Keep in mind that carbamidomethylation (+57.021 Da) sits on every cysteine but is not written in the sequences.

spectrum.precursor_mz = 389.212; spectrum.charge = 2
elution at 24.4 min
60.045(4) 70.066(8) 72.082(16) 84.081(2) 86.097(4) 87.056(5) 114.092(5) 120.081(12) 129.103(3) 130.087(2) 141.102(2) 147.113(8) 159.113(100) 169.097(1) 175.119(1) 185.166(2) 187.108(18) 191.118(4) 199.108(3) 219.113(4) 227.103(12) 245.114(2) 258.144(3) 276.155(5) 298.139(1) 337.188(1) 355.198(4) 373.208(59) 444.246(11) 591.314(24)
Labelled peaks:
147.113 y1
276.155 y2
373.208 y3
444.246 y4
591.314 y5
187.108 b2
129.103 y1-H2O
130.087 y1-NH3
258.144 y2-H2O
355.198 y3-H2O
169.097 b2-H2O
60.045 a1
159.113 a2
191.118 internal FA-CO
199.108 internal PE-CO
219.113 internal FA
227.103 internal PE
298.139 internal APE
70.066 Imm-P
72.082 Imm-V
84.081 Imm-K-NH3
120.081 Imm-F
What it could be:
* SVFAPEK - confident
PTMs: none
Molecular formula: C36H56N8O11
Bond coverage: 5 of 6
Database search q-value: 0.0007
Neutral mass: 776.409 Da

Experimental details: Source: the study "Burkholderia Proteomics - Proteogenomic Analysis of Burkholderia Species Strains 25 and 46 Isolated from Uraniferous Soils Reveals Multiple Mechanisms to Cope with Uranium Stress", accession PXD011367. The sample was obtained from Burkholderia sp. H5.7(2011). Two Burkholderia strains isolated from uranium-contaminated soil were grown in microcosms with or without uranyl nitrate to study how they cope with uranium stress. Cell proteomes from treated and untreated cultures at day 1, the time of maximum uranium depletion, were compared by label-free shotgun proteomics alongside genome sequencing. Sample conditions: strain: SRS-46; genome: SAMN08567954; material: cells; treatment: uranyl nitrate; dose: 1000 µM uranium; time: 1 day; medium: 4 M medium with 0.04% yeast extract. Proteins were subjected to digestion with trypsin. Acquisition was done on Q Exactive.